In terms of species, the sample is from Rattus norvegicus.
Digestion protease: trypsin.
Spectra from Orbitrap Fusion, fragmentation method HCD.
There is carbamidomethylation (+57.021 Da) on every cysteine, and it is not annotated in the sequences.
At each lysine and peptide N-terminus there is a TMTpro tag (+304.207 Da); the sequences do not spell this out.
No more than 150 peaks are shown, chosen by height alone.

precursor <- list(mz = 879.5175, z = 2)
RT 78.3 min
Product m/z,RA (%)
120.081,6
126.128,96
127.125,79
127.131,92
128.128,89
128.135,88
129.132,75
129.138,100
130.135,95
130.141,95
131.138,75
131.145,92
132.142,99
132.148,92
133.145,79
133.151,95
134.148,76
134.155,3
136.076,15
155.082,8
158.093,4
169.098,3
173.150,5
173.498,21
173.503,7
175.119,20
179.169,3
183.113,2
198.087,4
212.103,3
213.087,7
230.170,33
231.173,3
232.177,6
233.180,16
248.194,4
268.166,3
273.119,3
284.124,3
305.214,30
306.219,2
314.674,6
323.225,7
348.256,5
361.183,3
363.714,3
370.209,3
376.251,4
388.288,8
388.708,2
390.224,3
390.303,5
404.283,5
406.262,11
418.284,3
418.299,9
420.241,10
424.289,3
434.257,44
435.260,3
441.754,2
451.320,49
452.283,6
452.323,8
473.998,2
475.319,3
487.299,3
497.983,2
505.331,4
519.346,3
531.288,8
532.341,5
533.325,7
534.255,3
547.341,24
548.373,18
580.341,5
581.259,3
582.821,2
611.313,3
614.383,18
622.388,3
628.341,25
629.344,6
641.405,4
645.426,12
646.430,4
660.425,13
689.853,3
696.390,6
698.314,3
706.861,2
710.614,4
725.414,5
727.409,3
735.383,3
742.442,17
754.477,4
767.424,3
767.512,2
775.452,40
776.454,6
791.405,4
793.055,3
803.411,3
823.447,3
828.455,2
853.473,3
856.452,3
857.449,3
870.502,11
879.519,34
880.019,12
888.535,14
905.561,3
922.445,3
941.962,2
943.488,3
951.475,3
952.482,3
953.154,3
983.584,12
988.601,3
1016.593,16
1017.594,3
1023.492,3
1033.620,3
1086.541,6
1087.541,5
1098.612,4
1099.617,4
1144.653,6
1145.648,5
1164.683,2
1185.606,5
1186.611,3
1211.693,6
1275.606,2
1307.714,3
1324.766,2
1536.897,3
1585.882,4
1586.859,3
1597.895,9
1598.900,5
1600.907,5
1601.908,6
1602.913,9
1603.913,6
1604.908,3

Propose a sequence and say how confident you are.
EIIDLQQYK
Assignment confidence: secure
Also possible: n/a

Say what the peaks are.
126.128 is reporter ion, 127.125 is reporter ion, 127.131 is reporter ion, 128.128 is reporter ion, 128.135 is reporter ion, 129.132 is reporter ion, 129.138 is reporter ion, 130.135 is reporter ion, 130.141 is reporter ion, 131.138 is reporter ion, 131.145 is reporter ion, 132.142 is reporter ion, 132.148 is reporter ion, 133.145 is reporter ion, 133.151 is reporter ion, 134.148 is reporter ion, 134.155 is reporter ion, 136.076 is imm Y, 305.214 is cleaved tag, 306.219 is cleaved tag M+1, 370.209 is internal-LQQ, 406.262 is a_1, 434.257 is b_1, 435.260 is b_1 M+1, 451.320 is y_1, 452.323 is y_1 M+1, 519.346 is a_2, 547.341 is b_2, 614.383 is y_2, 660.425 is b_3, 725.414 is y_3-17, 742.442 is y_3, 775.452 is b_4, 776.454 is b_4 M+1, 853.473 is y_4-17, 870.502 is y_4, 879.519 is p^2, 880.019 is p^2 M+1, 888.535 is b_5, 983.584 is y_5, 988.601 is a_6, 1016.593 is b_6, 1017.594 is b_6 M+1, 1098.612 is y_6, 1099.617 is y_6 M+1, 1144.653 is b_7, 1145.648 is b_7 M+1, 1211.693 is y_7, 1307.714 is b_8

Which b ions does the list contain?
b1, b2, b3, b4, b5, b6, b7 and b8.